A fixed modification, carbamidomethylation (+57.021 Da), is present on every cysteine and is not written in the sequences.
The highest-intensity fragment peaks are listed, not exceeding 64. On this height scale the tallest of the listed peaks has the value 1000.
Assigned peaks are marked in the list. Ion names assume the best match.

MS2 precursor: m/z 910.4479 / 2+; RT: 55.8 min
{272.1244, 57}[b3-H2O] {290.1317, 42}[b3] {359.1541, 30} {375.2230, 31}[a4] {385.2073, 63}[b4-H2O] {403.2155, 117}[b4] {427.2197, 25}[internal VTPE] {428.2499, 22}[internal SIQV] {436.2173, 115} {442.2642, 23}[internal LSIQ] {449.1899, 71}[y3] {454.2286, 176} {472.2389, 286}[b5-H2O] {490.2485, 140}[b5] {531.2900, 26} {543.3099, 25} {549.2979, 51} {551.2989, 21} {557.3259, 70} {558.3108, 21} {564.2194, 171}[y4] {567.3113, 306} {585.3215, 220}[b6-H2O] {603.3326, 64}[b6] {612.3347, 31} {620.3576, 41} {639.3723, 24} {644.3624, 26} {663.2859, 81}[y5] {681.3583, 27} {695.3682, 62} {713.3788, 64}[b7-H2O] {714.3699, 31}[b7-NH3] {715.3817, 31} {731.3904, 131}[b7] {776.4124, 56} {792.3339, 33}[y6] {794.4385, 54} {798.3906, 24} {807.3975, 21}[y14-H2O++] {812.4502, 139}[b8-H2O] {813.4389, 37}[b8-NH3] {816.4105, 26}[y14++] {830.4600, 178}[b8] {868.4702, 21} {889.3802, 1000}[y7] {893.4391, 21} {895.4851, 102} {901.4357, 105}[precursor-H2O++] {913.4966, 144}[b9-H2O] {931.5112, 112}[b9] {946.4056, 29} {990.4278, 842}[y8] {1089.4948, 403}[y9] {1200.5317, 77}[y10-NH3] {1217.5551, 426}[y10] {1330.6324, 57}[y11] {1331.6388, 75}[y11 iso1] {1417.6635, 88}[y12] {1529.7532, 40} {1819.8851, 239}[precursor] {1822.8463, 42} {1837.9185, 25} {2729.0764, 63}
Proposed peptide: STTLSIQVTPEVDCNR
Reliability: 0.99
Modifications: only the fixed ones
Error: +1.7 ppm
Explained intensity: 78%
Backbone bonds with an ion: 12 of 15
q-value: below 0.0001

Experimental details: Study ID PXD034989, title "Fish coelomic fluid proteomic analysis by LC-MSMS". Digest: trypsin. Measurements were performed with timsTOF Pro as the instrument.